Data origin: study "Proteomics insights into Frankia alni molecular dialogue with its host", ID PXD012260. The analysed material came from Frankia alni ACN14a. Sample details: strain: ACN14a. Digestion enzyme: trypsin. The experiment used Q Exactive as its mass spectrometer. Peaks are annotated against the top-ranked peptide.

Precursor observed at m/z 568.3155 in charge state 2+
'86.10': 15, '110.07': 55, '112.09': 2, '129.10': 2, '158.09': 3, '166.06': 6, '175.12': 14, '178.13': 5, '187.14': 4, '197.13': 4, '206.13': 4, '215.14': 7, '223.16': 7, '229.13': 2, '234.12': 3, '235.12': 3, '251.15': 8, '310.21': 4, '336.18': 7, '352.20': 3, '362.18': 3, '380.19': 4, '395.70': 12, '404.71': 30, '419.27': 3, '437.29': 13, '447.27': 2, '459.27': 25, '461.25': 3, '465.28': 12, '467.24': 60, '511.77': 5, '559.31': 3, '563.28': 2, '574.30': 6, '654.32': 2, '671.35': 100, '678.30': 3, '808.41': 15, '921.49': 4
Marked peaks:
671.35  y7
110.07  imm H
404.71  y8^2
459.27  y5
86.10  imm L/I
808.41  y8
175.12  y1
437.29  a4
395.70  y8-18^2
465.28  b4
251.15  int(IH)
223.16  int(IH-28)
336.18  y7^2
215.14  b2
574.30  y6
511.77  y10^2
921.49  y9
187.14  a2
197.13  b2-18
310.21  b3-18
559.31  precursor-18^2
352.20  int(TIH)
461.25  y9^2
158.09  y1-17
235.12  int(HP)
229.13  y2-17
447.27  b4-18
654.32  y7-17
112.09  imm R-17
Interpretation: LTIHPDGGVAR (0.99)
Elemental formula: C49H82N16O15
Calculated monoisotopic mass: 1134.6146 Da
Matched intensity: 80%
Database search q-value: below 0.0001
Source protein: Probable allantoicase (alc, Q0RQQ6)
Protein positions: 169-179
Protein's organism: Frankia alni
Neutral mass: 1134.616 Da